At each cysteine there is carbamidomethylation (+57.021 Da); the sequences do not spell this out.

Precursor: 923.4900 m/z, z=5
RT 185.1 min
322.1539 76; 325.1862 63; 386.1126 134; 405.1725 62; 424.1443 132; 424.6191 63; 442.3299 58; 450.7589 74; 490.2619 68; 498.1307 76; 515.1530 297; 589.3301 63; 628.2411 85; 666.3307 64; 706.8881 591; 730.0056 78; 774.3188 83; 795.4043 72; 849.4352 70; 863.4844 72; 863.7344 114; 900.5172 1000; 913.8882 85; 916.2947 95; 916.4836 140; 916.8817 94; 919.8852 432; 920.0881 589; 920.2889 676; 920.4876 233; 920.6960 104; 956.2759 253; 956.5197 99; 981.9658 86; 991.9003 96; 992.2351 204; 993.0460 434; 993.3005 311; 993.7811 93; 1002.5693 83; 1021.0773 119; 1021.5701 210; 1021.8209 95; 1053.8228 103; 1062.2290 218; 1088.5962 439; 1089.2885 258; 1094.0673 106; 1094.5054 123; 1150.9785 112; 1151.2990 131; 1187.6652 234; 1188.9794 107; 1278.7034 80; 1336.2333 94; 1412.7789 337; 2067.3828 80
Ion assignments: 490.2619 -> y4; 589.3301 -> y5; 900.5172 -> y8; 450.7589 -> y8++; 1088.5962 -> y10; 1187.6652 -> y11; 1412.7789 -> y13; 706.8881 -> y13++; 991.9003 -> y26+++; 1150.9785 -> y30+++; 386.1126 -> b3-NH3; 515.1530 -> b4-NH3; 628.2411 -> b5-NH3; 774.3188 -> b6-H2O; 919.8852 -> parent-NH3^5; 325.1862 -> int VPQ; 920.0881 -> parent-NH3^5 M+1; 920.2889 -> parent-NH3^5 M+2; 920.4876 -> parent-NH3^5 M+3; 992.2351 -> y26+++ M+1
Shortlist:
1. QNCELFEQLGEYKFQNALLVRYTKKVPQVSTPTLVEVSR selected as M+1 [45%]
2. none of these [55%]
Measured neutral mass: 4612.414 Da (M+1 peak)

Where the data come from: Species of origin: Homo sapiens. The digesting enzyme was trypsin. The fragmentation method was HCD.